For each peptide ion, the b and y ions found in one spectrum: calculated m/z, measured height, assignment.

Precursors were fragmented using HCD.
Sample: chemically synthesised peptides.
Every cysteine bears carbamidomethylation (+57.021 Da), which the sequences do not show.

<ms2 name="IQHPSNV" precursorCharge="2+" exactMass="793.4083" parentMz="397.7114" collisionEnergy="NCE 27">
<mz>118.086 232.129 339.172 379.209 416.214 553.273 563.294 677.337 681.331</mz>
<ab>32 14 22 100 37 12 16 75 20</ab>
<label>"y1" "y2" "b6²⁺" "b3" "y4" "y5" "b5" "b6" "y6"</label>
</ms2>

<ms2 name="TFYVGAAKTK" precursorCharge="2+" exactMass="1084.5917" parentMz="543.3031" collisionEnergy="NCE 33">
<mz>147.113 248.160 249.123 376.255 412.187 419.245 447.293 492.779 518.330 575.351 674.420 837.483 984.551</mz>
<ab>12 16 88 14 29 6 12 2 10 100 65 94 4</ab>
<label>"y1" "y2" "b2" "y3" "b3" "y8²⁺" "y4" "y9²⁺" "y5" "y6" "y7" "y8" "y9"</label>
</ms2>

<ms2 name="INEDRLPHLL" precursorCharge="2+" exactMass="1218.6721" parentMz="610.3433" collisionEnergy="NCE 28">
<mz>132.102 228.134 245.186 371.198 374.745 382.245 419.725 432.259 472.204 479.298 488.254 544.796 553.801 628.305 741.389 748.483 838.442 863.510 975.501 992.552 1088.585 1106.595</mz>
<ab>1 5 9 3 2 4 4 2 2 8 100 37 22 6 21 3 5 4 25 10 1 11</ab>
<label>"y1" "b2" "y2" "b6²⁺" "y6²⁺" "y3" "b7²⁺" "y7²⁺" "b4" "y4" "b8²⁺" "b9²⁺" "y9²⁺" "b5" "b6" "y6" "b7" "y7" "b8" "y8" "b9" "y9"</label>
</ms2>